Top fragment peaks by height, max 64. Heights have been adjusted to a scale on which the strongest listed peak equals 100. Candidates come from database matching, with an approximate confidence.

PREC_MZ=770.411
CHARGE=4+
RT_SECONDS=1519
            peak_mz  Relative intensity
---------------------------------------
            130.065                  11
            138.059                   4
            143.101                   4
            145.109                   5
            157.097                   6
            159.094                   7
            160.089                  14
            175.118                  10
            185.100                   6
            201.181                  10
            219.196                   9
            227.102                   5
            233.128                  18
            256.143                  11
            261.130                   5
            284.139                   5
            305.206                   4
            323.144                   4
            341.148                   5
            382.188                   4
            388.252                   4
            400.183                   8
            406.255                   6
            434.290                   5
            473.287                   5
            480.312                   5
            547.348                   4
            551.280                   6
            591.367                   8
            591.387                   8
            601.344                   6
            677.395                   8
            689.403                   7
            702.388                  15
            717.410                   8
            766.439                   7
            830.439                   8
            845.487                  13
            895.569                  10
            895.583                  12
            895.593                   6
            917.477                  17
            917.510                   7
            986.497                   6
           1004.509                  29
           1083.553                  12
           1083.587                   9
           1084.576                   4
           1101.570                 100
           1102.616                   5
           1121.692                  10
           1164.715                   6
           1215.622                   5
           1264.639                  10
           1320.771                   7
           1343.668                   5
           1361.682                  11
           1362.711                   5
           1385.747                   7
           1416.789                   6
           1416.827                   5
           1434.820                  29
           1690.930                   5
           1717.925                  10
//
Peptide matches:
  [iTRAQ8plex]-TGK[iTRAQ8plex]PEAQGGPWPYPSSQTQQAVR [99%]
Modified residues: an iTRAQ 8-plex tag on the N-terminus and an iTRAQ 8-plex tag on K3
Elemental formula: C122[13C]14H212N38[15N]2O41
Share of listed intensity explained: 60%
Bond coverage: 17 of 22
Source protein: Disabled homolog 2 (Dab2, P98078)
Protein positions: 354-376
Organism: Mus musculus
Precursor neutral mass: 3077.615 Da
Order not shown by the fragments: G2-K3, P4-E5, A6-Q7, Q20-V22
Peak assignments:
mz,ion
159.094,imm. W
175.118,y1
227.102,internal-PE
256.143,internal-PW-CO
284.139,internal-PW
400.183,internal-PSSQ
406.255,b1
473.287,y4
551.280,y10^2
601.344,y5
689.403,b8^2
702.388,y6
766.439,b10^2
830.439,y7
895.583,b3
917.477,y8
986.497,y9-H2O
1004.509,y9
1083.553,y10-H2O
1101.570,y10
1121.692,b5
1264.639,y11
1320.771,b7
1343.668,y12-H2O
1361.682,y12
1416.789,b9-H2O
1434.820,b9
1717.925,b11

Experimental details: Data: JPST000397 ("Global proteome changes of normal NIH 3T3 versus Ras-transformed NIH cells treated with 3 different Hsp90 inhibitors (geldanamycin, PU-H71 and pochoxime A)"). Species sampled: Mus musculus. Sample conditions: material: cultured fibroblast cells; time: 24 h treatment; medium: DMEM with 10% fetal bovine serum; mixed in run: normal NIH-3T3 and Ras-transformed NIH-3T3 cells treated with vehicle (DMSO), geldanamycin, PU-H71 or pochoxime A. The digestion used trypsin. Measured on TripleTOF 5600.